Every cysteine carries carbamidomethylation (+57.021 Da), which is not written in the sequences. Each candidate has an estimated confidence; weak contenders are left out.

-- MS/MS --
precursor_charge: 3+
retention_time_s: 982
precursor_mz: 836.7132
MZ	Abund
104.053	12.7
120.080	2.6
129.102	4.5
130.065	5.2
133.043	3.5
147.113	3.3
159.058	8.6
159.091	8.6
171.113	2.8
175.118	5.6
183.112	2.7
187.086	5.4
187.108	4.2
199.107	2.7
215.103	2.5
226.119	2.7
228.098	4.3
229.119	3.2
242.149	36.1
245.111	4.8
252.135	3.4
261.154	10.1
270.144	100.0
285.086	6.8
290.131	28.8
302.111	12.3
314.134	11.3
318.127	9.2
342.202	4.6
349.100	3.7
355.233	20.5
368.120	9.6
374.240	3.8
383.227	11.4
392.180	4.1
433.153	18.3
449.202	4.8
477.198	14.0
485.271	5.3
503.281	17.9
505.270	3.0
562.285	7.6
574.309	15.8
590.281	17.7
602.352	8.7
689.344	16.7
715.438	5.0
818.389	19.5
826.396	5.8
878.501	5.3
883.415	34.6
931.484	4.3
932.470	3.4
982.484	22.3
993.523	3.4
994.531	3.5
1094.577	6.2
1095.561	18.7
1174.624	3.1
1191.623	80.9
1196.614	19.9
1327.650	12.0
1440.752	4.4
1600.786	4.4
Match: MWDVSTGMCLMTLVGHDNWVR
Match confidence: confident, 99%
Modifications: only the fixed ones | Precursor error: -1.6 ppm | Intensity explained: 33% | Bond coverage: 13 of 20 | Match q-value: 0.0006 | Measured neutral mass: 2507.118 Da
Peak identities:
m/z 104.053: immonium M
m/z 133.043: immonium C(cam)
m/z 159.091: immonium W
m/z 175.118: y1
m/z 290.131: a2
m/z 318.127: b2
m/z 349.100: int GMC
m/z 433.153: b3
m/z 574.309: y4
m/z 689.344: y5
m/z 826.396: y6
m/z 883.415: y7
m/z 982.484: y8
m/z 1095.561: y9
m/z 1196.614: y10
m/z 1327.650: y11
m/z 1440.752: y12
m/z 1600.786: y13

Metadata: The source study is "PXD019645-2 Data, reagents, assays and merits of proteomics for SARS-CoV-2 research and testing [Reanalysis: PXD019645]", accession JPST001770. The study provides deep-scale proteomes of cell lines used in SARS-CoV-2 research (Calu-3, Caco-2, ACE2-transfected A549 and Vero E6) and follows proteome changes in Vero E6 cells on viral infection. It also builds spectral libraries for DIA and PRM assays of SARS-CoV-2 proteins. Proteins were proteolysed with trypsin. Acquisition instrument: Orbitrap Fusion Lumos.